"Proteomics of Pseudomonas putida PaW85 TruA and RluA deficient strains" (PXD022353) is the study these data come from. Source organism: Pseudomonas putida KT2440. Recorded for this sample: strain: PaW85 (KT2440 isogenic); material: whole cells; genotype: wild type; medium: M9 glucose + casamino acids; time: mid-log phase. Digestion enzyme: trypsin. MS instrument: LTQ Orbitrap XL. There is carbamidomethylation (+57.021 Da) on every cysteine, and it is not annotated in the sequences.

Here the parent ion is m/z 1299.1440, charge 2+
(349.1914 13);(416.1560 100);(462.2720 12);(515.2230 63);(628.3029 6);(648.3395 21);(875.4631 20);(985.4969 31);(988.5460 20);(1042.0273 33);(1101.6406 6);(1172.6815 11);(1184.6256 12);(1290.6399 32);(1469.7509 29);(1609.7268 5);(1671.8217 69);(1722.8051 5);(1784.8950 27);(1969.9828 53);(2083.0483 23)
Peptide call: NDWVLGQISDCHALLNLGELAMK [0.99]
Modifications: only the fixed ones | Calculated mass: 2596.2778 Da | Bond coverage: 14 of 22 | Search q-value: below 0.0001
Ion assignments: 349.1914 [y3]; 416.1560 [b3]; 462.2720 [y4]; 515.2230 [b4]; 628.3029 [b5]; 648.3395 [y6]; 875.4631 [y8]; 985.4969 [y18++]; 988.5460 [y9]; 1042.0273 [y19++]; 1101.6406 [y10]; 1172.6815 [y11]; 1184.6256 [y21++]; 1290.6399 [parent-NH3++]; 1469.7509 [y13]; 1609.7268 [b14]; 1671.8217 [y15]; 1722.8051 [b15]; 1784.8950 [y16]; 1969.9828 [y18]; 2083.0483 [y19]